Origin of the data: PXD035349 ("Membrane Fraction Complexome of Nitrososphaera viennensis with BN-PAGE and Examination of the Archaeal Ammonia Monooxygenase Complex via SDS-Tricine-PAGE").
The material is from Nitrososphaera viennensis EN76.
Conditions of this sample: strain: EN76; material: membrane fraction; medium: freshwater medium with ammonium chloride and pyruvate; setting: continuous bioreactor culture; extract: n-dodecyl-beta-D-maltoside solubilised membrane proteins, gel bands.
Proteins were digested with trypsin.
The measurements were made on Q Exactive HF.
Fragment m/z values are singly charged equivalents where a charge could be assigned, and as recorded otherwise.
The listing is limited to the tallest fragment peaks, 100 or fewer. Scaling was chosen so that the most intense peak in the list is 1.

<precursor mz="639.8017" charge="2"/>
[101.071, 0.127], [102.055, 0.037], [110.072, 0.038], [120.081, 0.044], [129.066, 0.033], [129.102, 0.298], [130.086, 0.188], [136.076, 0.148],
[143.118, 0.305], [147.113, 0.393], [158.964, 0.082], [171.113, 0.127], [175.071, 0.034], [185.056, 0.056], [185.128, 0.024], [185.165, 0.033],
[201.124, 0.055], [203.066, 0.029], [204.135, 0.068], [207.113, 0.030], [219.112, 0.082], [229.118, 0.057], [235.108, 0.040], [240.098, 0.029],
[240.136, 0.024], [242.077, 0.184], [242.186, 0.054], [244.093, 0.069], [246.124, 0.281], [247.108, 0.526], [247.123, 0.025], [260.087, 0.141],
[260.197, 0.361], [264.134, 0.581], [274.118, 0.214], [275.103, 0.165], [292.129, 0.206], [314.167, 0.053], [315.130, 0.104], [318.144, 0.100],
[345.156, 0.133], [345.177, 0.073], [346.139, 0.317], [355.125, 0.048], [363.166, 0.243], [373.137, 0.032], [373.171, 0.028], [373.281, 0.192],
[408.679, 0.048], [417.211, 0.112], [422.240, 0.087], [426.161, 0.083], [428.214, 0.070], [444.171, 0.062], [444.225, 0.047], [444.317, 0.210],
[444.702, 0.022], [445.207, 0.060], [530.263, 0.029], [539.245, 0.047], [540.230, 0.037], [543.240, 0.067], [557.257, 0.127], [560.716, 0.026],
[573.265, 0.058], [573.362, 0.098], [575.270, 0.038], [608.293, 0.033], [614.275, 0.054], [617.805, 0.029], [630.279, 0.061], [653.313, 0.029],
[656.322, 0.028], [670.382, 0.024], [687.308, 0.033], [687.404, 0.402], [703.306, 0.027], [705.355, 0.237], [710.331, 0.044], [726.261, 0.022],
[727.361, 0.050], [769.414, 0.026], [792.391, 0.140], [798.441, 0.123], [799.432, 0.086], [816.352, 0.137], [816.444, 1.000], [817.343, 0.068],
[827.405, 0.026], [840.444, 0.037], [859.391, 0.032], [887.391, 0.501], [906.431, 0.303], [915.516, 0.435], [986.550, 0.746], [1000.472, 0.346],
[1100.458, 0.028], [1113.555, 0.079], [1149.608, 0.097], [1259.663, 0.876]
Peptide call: DSGINSPADFAGK
Confidence in the match: fairly high, 90%
Modified residues: none
Molecular formula: C54H83N15O21
Theoretical neutral mass: 1277.5888 Da
Intensity explained: 17%
Bonds covered: 8 of 12
From protein: ABC uptake transporter, substrate-binding protein (NVIE_024150, A0A060HND3)
Location: 146-158
Observed mass: 1277.589 Da
Peptide ends: one end was not made by the enzyme
Fragment annotation:
mz,ion
120.081,imm. F
129.102,y(1)-H2O
130.086,y(1)-NH3
147.113,y(1)
175.071,a(2)
185.056,b(2)-H2O
203.066,b(2)
204.135,y(2)
242.077,b(3)-H2O
260.087,b(3)
345.177,a(4)
373.171,b(4)
422.240,y(4)
445.207,y(9)-NH3²⁺
530.263,y(11)-NH3²⁺
705.355,y(7)
792.391,y(8)
906.431,y(9)